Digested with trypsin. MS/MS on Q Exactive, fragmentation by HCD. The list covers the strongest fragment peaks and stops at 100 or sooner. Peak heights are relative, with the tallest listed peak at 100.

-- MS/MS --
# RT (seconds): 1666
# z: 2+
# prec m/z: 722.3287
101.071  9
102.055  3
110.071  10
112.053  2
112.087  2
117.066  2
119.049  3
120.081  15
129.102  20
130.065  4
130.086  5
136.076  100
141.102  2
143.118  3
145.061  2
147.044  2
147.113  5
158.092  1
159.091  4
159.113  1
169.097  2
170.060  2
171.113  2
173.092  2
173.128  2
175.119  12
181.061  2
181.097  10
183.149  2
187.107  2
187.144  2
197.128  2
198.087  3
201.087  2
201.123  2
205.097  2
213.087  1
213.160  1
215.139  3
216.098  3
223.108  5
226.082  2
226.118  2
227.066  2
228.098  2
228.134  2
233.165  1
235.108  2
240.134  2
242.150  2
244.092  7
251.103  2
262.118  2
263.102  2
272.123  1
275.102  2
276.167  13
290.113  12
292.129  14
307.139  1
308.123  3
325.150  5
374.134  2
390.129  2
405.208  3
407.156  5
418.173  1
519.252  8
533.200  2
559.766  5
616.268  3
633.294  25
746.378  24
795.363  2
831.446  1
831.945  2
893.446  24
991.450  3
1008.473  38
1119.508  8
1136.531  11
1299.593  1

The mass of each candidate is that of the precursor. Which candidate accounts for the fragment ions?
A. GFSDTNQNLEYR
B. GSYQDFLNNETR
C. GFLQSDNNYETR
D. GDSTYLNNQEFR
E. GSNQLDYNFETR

B, i.e. GSYQDFLNNETR. The matched b and y ions number 5 for A, 12 for B, 4 for C, 1 for D and 5 for E.

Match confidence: near certain
Ion assignments:
175.119	y1
276.167	y2
405.208	y3
519.252	y4
633.294	y5
746.378	y6
893.446	y7
1008.473	y8
1136.531	y9
1299.593	y10
145.061	b2
308.123	b3
158.092	y1-NH3
616.268	y5-NH3
991.450	y8-NH3
1119.508	y9-NH3
559.766	y9-H2O++
290.113	b3-H2O
418.173	b4-H2O
533.200	b5-H2O
117.066	a2
216.098	int(QD-CO)
223.108	int(SY-CO)
228.134	int(LN)
235.108	int(DF-CO)
244.092	int(QD)
251.103	int(SY)
263.102	int(DF)
292.129	int(YQ)
407.156	int(YQD)
101.071	Q immonium
102.055	E immonium
112.087	R-NH3 immonium
120.081	F immonium
136.076	Y immonium